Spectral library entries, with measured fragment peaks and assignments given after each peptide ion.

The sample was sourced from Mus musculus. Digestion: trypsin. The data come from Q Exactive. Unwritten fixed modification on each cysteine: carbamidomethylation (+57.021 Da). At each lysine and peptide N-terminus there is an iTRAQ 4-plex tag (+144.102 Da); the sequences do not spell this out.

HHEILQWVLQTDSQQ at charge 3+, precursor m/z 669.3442
    101.071 -> 23.9 = imm(Q)
    102.055 -> 4.6 = imm(E)
    110.071 -> 12.7 = imm(H)
    120.081 -> 8.1
    129.066 -> 7.9 = y1-18
    130.050 -> 70.8 = y1-17
    130.065 -> 24.9
    131.118 -> 7.4
    136.076 -> 14.2
    145.108 -> 11.2 = tag ion
    147.077 -> 67.8 = y1
    159.092 -> 100.0 = imm(W)
    163.118 -> 5.1
    169.134 -> 11.1
    175.071 -> 5.3 = internal DS-28
    175.119 -> 5.7
    185.092 -> 4.8
    185.165 -> 5.7 = internal VL-28
    195.077 -> 10.8
    197.129 -> 19.0
    198.088 -> 5.0 = internal SQ-18
    203.067 -> 6.3 = internal DS
    212.103 -> 9.4 = internal QT-18
    213.087 -> 10.0
    213.160 -> 5.1 = internal VL
    216.098 -> 13.5 = internal SQ
    217.082 -> 13.4 = internal TD
    223.072 -> 6.8
    225.124 -> 9.1
    230.114 -> 6.2 = internal QT
    240.098 -> 12.2
    241.082 -> 23.8
    242.150 -> 31.5 = internal LQ
    257.124 -> 22.3 = y2-18
    258.109 -> 32.6 = y2-17
    258.160 -> 11.3 = internal WV-28
    260.642 -> 5.5
    267.109 -> 8.3 = internal HE
    274.639 -> 27.8 = b3^2
    282.168 -> 12.3 = b1
    286.103 -> 8.5 = internal TDS-18
    286.155 -> 9.9 = internal WV
    291.215 -> 18.3
    296.197 -> 12.9
    297.135 -> 4.8
    298.102 -> 7.6
    304.113 -> 6.0 = internal TDS
    309.119 -> 5.2
    310.103 -> 8.0
    313.115 -> 4.6
    317.183 -> 17.4
    327.130 -> 16.2
    328.114 -> 6.9
    331.180 -> 34.3 = b4^2
    345.140 -> 19.4 = y3-17
    373.725 -> 5.7
    380.193 -> 7.6 = internal HEI
    386.253 -> 8.2
    387.723 -> 24.1 = b5^2
    396.152 -> 6.1
    396.236 -> 14.2
    397.134 -> 5.1
    414.162 -> 12.3
    415.142 -> 4.6
    419.227 -> 25.1 = b2
    427.238 -> 4.7
    437.754 -> 13.5
    442.157 -> 4.8
    451.250 -> 5.1
    451.752 -> 89.4 = b6^2
    457.288 -> 9.2
    458.310 -> 6.6
    480.262 -> 6.0
    486.263 -> 7.1
    493.277 -> 6.1 = internal HEIL
    520.275 -> 4.9 = a3
    522.278 -> 6.6
    522.794 -> 7.3
    530.795 -> 21.1
    536.278 -> 4.7 = b7-17^2
    544.792 -> 51.5 = b7^2
    548.270 -> 71.1 = b3
    556.283 -> 5.3
    556.359 -> 9.5
    594.326 -> 16.6 = b8^2
    621.335 -> 9.5
    633.359 -> 10.1 = a4
    661.355 -> 73.7 = b4
    774.439 -> 56.6 = b5
    791.466 -> 10.4
    874.502 -> 5.1 = a6
    900.487 -> 4.9
    901.488 -> 6.9
    902.497 -> 85.1 = b6
    959.518 -> 5.6
    1044.588 -> 5.1
    1058.589 -> 5.8
    1060.582 -> 7.3 = a7
    1088.577 -> 13.5 = b7
    1187.647 -> 8.4 = b8
Estimated confidence: confident, 99%

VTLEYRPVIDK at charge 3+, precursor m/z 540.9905
    102.055 -> 3.9 = imm(E)
    110.071 -> 4.2
    112.087 -> 2.8 = imm(R-17)
    120.081 -> 5.2
    136.076 -> 32.2 = imm(Y)
    145.108 -> 33.6 = tag ion
    169.134 -> 9.1 = internal PV-28
    175.119 -> 7.6
    187.144 -> 7.3 = internal TL-28
    197.128 -> 5.3 = internal PV
    215.139 -> 4.9 = internal TL
    216.182 -> 11.5 = a1
    226.082 -> 3.0
    228.182 -> 3.8
    243.134 -> 2.9 = internal LE
    244.093 -> 2.9
    244.177 -> 12.0 = b1
    246.193 -> 2.8
    278.114 -> 2.5
    278.150 -> 2.4
    289.209 -> 3.2
    291.215 -> 81.8 = y1
    296.196 -> 2.7
    303.145 -> 14.7
    320.171 -> 5.1 = internal YR
    344.182 -> 4.4 = internal TLE
    345.225 -> 9.5 = b2
    348.236 -> 6.9
    358.227 -> 6.6 = y5^2
    373.220 -> 12.0
    405.258 -> 17.5
    406.239 -> 16.7 = y2
    414.177 -> 2.5
    414.283 -> 4.8
    425.240 -> 2.7 = internal PVID
    427.764 -> 3.5 = y6-17^2
    430.315 -> 5.5 = a3
    436.278 -> 3.3 = y6^2
    439.765 -> 3.4
    440.299 -> 3.6 = b3-18
    443.251 -> 2.9
    446.202 -> 5.0
    453.762 -> 16.8 = b6^2
    458.309 -> 13.5 = b3
    472.289 -> 16.8
    493.774 -> 2.9 = b7-17^2
    506.306 -> 14.5
    517.310 -> 3.4
    517.809 -> 65.5 = y7^2
    519.326 -> 23.3 = y3
    521.307 -> 2.6
    526.315 -> 4.0
    534.987 -> 5.7 = precursor-18^3
    577.343 -> 4.7
    582.331 -> 10.7 = y8^2
    587.352 -> 31.3 = b4
    607.356 -> 3.4
    608.363 -> 4.1 = b9^2
    609.263 -> 3.7
    618.395 -> 7.2 = y4
    635.353 -> 17.6
    638.873 -> 18.4 = y9^2
    663.346 -> 6.6
    665.878 -> 13.5 = b10^2
    674.883 -> 7.2
    680.392 -> 4.7 = y10-18^2
    688.394 -> 3.7
    688.895 -> 4.9
    689.397 -> 84.2 = y10^2
    710.344 -> 4.6
    715.448 -> 48.7 = y5
    716.916 -> 2.5
    729.925 -> 6.4
    737.855 -> 2.5
    737.931 -> 3.1
    738.430 -> 5.5
    738.931 -> 100.0
    744.404 -> 9.7
    750.419 -> 4.0 = b5
    762.415 -> 9.5
    798.415 -> 3.1
    799.420 -> 4.4
    809.411 -> 4.3
    854.524 -> 5.3 = y6-17
    873.446 -> 2.8
    889.490 -> 8.1 = b6-17
    890.508 -> 9.7
    912.458 -> 2.7
    913.462 -> 3.6
    935.521 -> 3.0
    986.534 -> 3.1 = b7-17
    1019.554 -> 2.4
    1087.578 -> 17.4
    1105.588 -> 6.6
    1132.630 -> 2.4
    1163.655 -> 3.5 = y8
    1186.646 -> 18.2
    1204.657 -> 7.6
    1233.684 -> 15.5
    1332.751 -> 13.5
Estimated confidence: confident, 99%

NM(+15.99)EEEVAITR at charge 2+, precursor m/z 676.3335
    101.088 -> 5.1
    108.142 -> 5.2
    109.842 -> 4.5
    110.071 -> 24.3
    112.087 -> 10.5 = imm(R-17)
    120.080 -> 5.7
    131.427 -> 6.5
    136.075 -> 8.4
    138.055 -> 6.7
    138.067 -> 6.6
    145.109 -> 57.1 = tag ion
    157.081 -> 6.9
    158.092 -> 14.0 = y1-17
    158.234 -> 7.8
    161.714 -> 7.2
    163.118 -> 8.5
    175.119 -> 64.5 = y1
    230.198 -> 7.7
    231.157 -> 15.8 = a1
    234.098 -> 7.7
    246.157 -> 7.6
    258.195 -> 12.2
    259.152 -> 25.7 = b1
    260.136 -> 10.1
    269.148 -> 9.8
    272.171 -> 15.5
    291.214 -> 80.4
    301.199 -> 9.4
    322.186 -> 8.1
    327.130 -> 8.7
    387.671 -> 8.7
    388.266 -> 11.5
    392.262 -> 9.8
    402.245 -> 10.6
    404.296 -> 8.8
    451.233 -> 9.8
    460.287 -> 11.4 = y4
    471.231 -> 11.8 = b3-64
    487.263 -> 15.5
    547.266 -> 10.0 = y9^2
    559.355 -> 18.4 = y5
    600.325 -> 17.7
    601.319 -> 12.2
    606.184 -> 9.9
    644.334 -> 69.8 = precursor-64^2
    658.348 -> 8.5
    666.891 -> 10.6
    688.339 -> 10.6
    688.400 -> 14.9 = y6
    729.316 -> 16.6 = b5-64
    793.317 -> 9.5 = b5
    817.443 -> 19.1 = y7
    892.380 -> 13.5 = b6
    895.413 -> 10.0
    899.414 -> 9.6
    939.514 -> 10.1
    946.488 -> 24.4 = y8
    963.423 -> 15.1 = b7
    1029.523 -> 34.8 = y9-64
    1126.541 -> 14.2
    1143.561 -> 100.0
    1156.538 -> 12.2
    1206.692 -> 20.1
    1221.553 -> 9.3
Estimated confidence: confident, 99%

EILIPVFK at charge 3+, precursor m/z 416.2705
    100.076 -> 1.2
    102.055 -> 1.3 = imm(E)
    102.082 -> 2.3
    104.111 -> 1.0
    110.071 -> 10.9
    120.081 -> 13.9 = imm(F)
    130.065 -> 1.8
    136.076 -> 9.7
    143.093 -> 1.1
    145.108 -> 14.9 = tag ion
    145.114 -> 2.1
    154.047 -> 2.9
    157.097 -> 1.8
    158.093 -> 2.9
    159.092 -> 3.1
    169.133 -> 12.2
    175.119 -> 19.1
    188.071 -> 1.1
    197.128 -> 3.6
    201.123 -> 1.1
    202.130 -> 1.4
    216.146 -> 1.9
    218.134 -> 1.1
    218.161 -> 5.4
    225.123 -> 1.1
    225.160 -> 8.1
    228.182 -> 3.8
    229.129 -> 1.0
    230.198 -> 2.9
    232.142 -> 2.2
    242.149 -> 2.7
    246.156 -> 16.9 = a1
    246.193 -> 1.1
    258.193 -> 3.4
    268.140 -> 1.3
    269.124 -> 1.7
    274.151 -> 16.6 = b1
    275.183 -> 4.2
    285.167 -> 1.4
    286.150 -> 2.0
    287.138 -> 1.2
    288.202 -> 3.0
    291.215 -> 19.6 = y1
    292.178 -> 1.0
    294.180 -> 1.1
    301.198 -> 1.9
    302.150 -> 1.0
    302.194 -> 4.3
    303.121 -> 3.8
    303.178 -> 44.0
    315.214 -> 1.7
    317.194 -> 2.3
    317.705 -> 1.1 = y4^2
    326.965 -> 2.3
    327.965 -> 5.9
    328.963 -> 1.5
    344.242 -> 1.3
    344.975 -> 3.1
    345.190 -> 7.4
    345.225 -> 2.2
    345.976 -> 12.1
    346.184 -> 1.4
    346.973 -> 4.1
    348.235 -> 1.0
    359.241 -> 2.1 = a2
    360.199 -> 1.4
    368.253 -> 1.9
    370.255 -> 1.9
    372.162 -> 13.6
    374.169 -> 10.8
    381.223 -> 2.7
    382.208 -> 1.5
    386.253 -> 1.4
    387.236 -> 22.3 = b2
    388.267 -> 100.0
    389.229 -> 1.1
    398.250 -> 2.6
    399.234 -> 2.6
    401.718 -> 1.2
    402.245 -> 1.4
    404.299 -> 1.4
    411.211 -> 1.8
    428.261 -> 1.8
    438.283 -> 33.7 = y2
    472.325 -> 6.4 = a3
    500.320 -> 28.1 = b3
    537.352 -> 8.1 = y3
    613.404 -> 5.1 = b4
    634.405 -> 5.3 = y4
Estimated confidence: confident, 99%

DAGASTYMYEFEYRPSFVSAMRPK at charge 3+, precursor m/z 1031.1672
    101.087 -> 6.1
    110.071 -> 9.2
    120.081 -> 17.8 = imm(F)
    136.076 -> 51.3 = imm(Y)
    138.055 -> 11.6
    145.108 -> 23.3 = tag ion
    175.119 -> 8.9
    178.212 -> 8.6
    188.150 -> 52.1
    212.139 -> 6.8
    219.112 -> 8.3
    228.182 -> 6.6
    231.112 -> 5.1
    237.123 -> 5.8 = internal TY-28
    244.092 -> 14.4
    249.123 -> 6.5 = internal EF-28
    255.145 -> 24.1
    259.107 -> 5.3 = internal EF-18
    260.136 -> 87.9 = b1
    265.117 -> 12.0 = internal TY
    267.115 -> 12.7 = internal YM-28
    271.122 -> 6.5
    277.117 -> 13.4 = internal EF
    285.155 -> 11.1
    291.214 -> 34.6 = y1
    293.113 -> 21.0 = internal YE
    295.111 -> 13.5 = internal YM
    299.134 -> 5.4
    301.199 -> 10.1
    303.144 -> 20.5
    303.177 -> 12.8 = a2
    315.128 -> 5.3
    320.174 -> 6.4 = internal YR
    327.145 -> 10.5
    331.173 -> 22.7 = b2
    332.159 -> 9.1 = internal PSF
    334.140 -> 14.4 = internal STY-18
    348.236 -> 6.6
    352.150 -> 7.3 = internal STY
    367.162 -> 5.7
    388.195 -> 86.0 = b3
    388.267 -> 100.0 = y2
    403.234 -> 5.3
    416.195 -> 8.3
    424.154 -> 8.6 = internal MYE
    431.237 -> 28.9 = a4
    440.178 -> 6.2 = internal YEF
    459.232 -> 59.7 = b4
    477.295 -> 18.8
    499.267 -> 12.2
    517.294 -> 6.3
    518.267 -> 5.8 = a5
    527.341 -> 11.4 = y3-17
    528.252 -> 25.7 = b5-18
    546.263 -> 16.3 = b5
    571.218 -> 5.2 = internal MYEF
    585.279 -> 5.7
    594.153 -> 5.2
    606.333 -> 6.6
    611.291 -> 13.4
    629.301 -> 26.0 = b6-18
    647.312 -> 14.1 = b6
    655.835 -> 5.2
    702.393 -> 5.6
    729.418 -> 5.6 = y5-17
    746.444 -> 7.3 = y5
    782.382 -> 8.3 = a7
    782.927 -> 5.9 = y12-18^2
    783.425 -> 8.9 = y12-17^2
    791.936 -> 36.0 = y12^2
    792.374 -> 18.2
    793.365 -> 5.7
    810.376 -> 14.0 = b7
    833.481 -> 11.9 = y6
    837.425 -> 8.8
    876.442 -> 6.8
    929.999 -> 17.6 = y14^2
    932.546 -> 8.1 = y7
    941.412 -> 10.8 = b8
    973.490 -> 7.2
    988.503 -> 5.6
    991.502 -> 10.3
    1014.511 -> 6.8
    1076.543 -> 10.6
    1079.618 -> 10.3 = y8
    1141.563 -> 8.9 = y17^2
    1223.092 -> 10.8 = y18^2
    1233.513 -> 7.0 = b10
    1246.679 -> 11.0 = y10-17
    1263.700 -> 69.1 = y10
    1273.608 -> 9.2 = y19^2
    1274.132 -> 5.9
    1317.133 -> 11.3 = y20^2
    1381.164 -> 8.4 = y22^2
    1402.775 -> 6.9 = y11-17
    1416.684 -> 7.1 = y23^2
    1444.687 -> 6.7
    1474.197 -> 10.9
    1565.841 -> 7.2 = y12-17
    1568.031 -> 5.4
Estimated confidence: confident, 99%